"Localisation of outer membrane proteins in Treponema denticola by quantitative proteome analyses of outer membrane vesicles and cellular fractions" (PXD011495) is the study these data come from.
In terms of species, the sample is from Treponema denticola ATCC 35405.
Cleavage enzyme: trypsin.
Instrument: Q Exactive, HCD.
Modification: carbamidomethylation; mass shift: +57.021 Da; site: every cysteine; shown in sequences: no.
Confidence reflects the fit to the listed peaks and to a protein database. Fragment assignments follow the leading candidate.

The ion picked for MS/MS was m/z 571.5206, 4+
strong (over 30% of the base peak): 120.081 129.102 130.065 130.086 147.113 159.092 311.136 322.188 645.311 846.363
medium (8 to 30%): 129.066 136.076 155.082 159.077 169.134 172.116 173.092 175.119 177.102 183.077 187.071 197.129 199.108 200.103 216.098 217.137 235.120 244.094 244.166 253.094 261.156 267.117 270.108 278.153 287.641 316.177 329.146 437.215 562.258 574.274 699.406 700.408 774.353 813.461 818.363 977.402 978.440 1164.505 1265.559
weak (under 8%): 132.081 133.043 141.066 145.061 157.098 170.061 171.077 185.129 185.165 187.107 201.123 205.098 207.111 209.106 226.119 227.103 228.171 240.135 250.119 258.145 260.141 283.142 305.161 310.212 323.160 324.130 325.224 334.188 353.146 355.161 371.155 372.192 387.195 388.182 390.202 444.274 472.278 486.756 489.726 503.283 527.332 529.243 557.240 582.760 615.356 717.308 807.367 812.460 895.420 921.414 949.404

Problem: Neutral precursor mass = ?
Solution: 2282.053 Da, from (m/z − 1.00728) × 4.

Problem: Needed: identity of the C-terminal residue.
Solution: Arginine [R].

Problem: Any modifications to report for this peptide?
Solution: No, none to report.

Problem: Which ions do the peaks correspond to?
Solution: y1 +R = 175.119 | y2 +F = 322.188 | y3 +D = 437.215 | y4 +H = 574.274 | y4^2+ = 287.641 | y5 +A = 645.311 | y5^2+ = 323.160 | y6 +E = 774.353 | y8 +GF = 978.440 | y8^2+ = 489.726 | y10 +GE = 1164.505 | y10^2+ = 582.760 | y11 +T = 1265.559 | b2 +HP = 235.120 | b3 +V = 334.188 | y2-NH3 = 305.161 | b3-H2O = 316.177 | b4-H2O = 444.274 | internal GEG = 244.094 | internal PGD = 270.108 | internal AHD = 324.130 | internal PVK = 325.224 | internal PGDT = 371.155 | internal PGDTW = 557.240 | imm. F = 120.081 | imm. W = 159.092

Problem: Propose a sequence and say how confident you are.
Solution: HPVKPGDTWTGEGFEAHDFR (near certain, 99%)
Probable second peptide in the scan: EAQLPVIENK (2+), giving y1 = 147.113 | y2 = 261.156 | b3 = 329.146 | y3 = 390.202 | y4 = 503.283 | y6 = 699.406